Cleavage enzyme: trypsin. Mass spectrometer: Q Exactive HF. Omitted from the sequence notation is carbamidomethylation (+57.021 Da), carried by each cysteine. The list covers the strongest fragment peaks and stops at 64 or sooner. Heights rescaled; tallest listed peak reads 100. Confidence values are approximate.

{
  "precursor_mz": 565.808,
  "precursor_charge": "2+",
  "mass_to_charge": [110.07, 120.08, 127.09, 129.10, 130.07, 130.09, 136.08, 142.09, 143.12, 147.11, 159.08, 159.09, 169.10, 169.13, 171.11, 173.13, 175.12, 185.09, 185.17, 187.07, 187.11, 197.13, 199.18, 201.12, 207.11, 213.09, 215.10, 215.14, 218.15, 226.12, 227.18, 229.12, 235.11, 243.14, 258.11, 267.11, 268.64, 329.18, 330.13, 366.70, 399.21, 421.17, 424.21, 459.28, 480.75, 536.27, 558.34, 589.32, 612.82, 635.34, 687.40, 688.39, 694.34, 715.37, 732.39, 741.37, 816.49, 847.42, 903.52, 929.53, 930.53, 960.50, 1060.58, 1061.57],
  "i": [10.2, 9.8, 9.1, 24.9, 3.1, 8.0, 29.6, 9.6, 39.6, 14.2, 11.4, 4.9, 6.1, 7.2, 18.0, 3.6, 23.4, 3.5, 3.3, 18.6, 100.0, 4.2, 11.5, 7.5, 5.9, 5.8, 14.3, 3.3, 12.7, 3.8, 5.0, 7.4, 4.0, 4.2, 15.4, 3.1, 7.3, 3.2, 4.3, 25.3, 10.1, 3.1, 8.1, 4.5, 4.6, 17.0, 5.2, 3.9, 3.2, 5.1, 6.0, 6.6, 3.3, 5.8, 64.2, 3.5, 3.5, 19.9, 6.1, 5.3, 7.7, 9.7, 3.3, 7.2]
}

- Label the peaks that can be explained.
  m/z 175.12: y1 +R
m/z 399.21: y3 +SH
m/z 536.27: y4 +H
m/z 635.34: y5 +V
m/z 847.42: y7 +DP
m/z 424.21: y7(2+)
m/z 960.50: y8 +I
m/z 480.75: y8(2+)
m/z 171.11: b2 +GI
m/z 715.37: y6-NH3
m/z 143.12: a2
m/z 110.07: immonium H

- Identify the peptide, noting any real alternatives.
  GIIDPVHSHR, 99%